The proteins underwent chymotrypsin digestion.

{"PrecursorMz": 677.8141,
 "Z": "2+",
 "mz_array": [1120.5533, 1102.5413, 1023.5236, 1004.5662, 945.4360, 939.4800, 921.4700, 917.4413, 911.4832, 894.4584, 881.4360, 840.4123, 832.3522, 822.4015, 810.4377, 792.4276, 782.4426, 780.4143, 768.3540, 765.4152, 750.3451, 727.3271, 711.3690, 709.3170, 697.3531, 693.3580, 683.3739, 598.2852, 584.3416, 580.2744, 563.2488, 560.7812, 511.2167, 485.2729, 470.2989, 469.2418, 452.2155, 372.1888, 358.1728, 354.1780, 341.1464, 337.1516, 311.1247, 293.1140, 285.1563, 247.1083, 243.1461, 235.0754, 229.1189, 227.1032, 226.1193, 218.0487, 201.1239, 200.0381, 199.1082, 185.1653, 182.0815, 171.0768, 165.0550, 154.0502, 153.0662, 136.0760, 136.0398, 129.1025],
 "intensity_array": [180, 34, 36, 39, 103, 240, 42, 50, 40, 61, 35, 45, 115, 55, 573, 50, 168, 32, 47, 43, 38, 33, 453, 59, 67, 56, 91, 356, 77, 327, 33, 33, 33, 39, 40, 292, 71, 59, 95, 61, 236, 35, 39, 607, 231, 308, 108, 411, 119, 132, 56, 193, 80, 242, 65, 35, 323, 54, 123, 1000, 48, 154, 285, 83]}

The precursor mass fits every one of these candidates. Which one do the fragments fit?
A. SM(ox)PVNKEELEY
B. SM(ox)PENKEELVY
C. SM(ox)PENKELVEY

Pick C, SM(ox)PENKELVEY.

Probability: 99%
Interpreted peaks:
y1: 182.08
y2: 311.12
y6: 780.41
y7: 894.46
y9: 1120.55
y9++: 560.78
b2: 235.08
b7: 832.35
b8: 945.44
y2-H2O: 293.11
y9-H2O: 1102.54
b2-CH4SO: 171.08
b5-CH4SO: 511.22
b7-CH4SO: 768.35
b8-CH4SO: 881.44
a8: 917.44
internal PEN: 341.15
internal ENK-H2O: 354.18
internal ENK: 372.19
internal PENK: 469.24
internal KELV: 470.30
internal NKEL: 485.27
internal PENKE: 598.29
internal PENKEL: 711.37
immonium Y: 136.08